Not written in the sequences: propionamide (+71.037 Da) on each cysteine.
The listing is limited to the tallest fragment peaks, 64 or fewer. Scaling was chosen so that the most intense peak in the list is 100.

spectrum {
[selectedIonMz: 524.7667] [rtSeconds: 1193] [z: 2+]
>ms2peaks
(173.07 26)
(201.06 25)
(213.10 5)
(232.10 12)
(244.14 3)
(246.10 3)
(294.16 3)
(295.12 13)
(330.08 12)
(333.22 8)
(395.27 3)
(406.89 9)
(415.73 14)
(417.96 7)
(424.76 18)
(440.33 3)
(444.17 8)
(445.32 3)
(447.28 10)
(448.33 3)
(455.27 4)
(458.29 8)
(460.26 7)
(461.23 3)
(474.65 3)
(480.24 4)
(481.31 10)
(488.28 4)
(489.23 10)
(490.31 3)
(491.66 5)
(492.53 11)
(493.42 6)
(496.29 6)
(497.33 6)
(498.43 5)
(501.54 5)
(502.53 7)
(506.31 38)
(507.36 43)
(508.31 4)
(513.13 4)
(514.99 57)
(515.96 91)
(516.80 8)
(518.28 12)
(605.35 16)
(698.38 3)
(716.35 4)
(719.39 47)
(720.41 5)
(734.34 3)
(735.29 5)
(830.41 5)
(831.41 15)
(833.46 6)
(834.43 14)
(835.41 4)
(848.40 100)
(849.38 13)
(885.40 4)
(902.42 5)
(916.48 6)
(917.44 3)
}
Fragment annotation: 246.10: y(2) +VK, 333.22: y(3) +S, 447.28: y(4) +N, 518.28: y(5) +A, 605.35: y(6) +S, 719.39: y(7) +N, 848.40: y(8) +E, 424.76: y(8)^2+, 481.31: y(9)^2+ +L, 201.06: b(2) +SL, 330.08: b(3) +E, 444.17: b(4) +N, 716.35: b(7) +SAN, 902.42: b(9) +SV, 830.41: y(8)-18, 831.41: y(8)-17, 415.73: y(8)-18^2+, 513.13: b(5)-18, 698.38: b(7)-18, 885.40: b(9)-17, 173.07: a(2), 515.96: p-18^2+, 445.32: b(4) isotope, 448.33: y(4) isotope, 720.41: y(7) isotope, 849.38: y(8) isotope
Assignment: SLENSANSVK 99%
Calculated mass: 1047.5197 Da; Precursor error: -0.8 ppm; Matched intensity: 57%; Cleavages seen: 9 of 9; Protein match: Pyridine nucleotide-disulphide oxidoreductase, class I (CD630_30090, Q184K0); Protein's organism: Clostridioides difficile; Measured neutral mass: 1047.519 Da; Residues whose order the peaks leave open: none

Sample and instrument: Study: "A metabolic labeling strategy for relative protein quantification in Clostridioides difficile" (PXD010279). Origin (species): Clostridioides difficile 630. Enzymatic digestion was performed using trypsin. The measurements used LTQ Orbitrap Velos as the mass spectrometer and CID for fragmentation. Expect fragment mass errors of up to 0.5 m/z.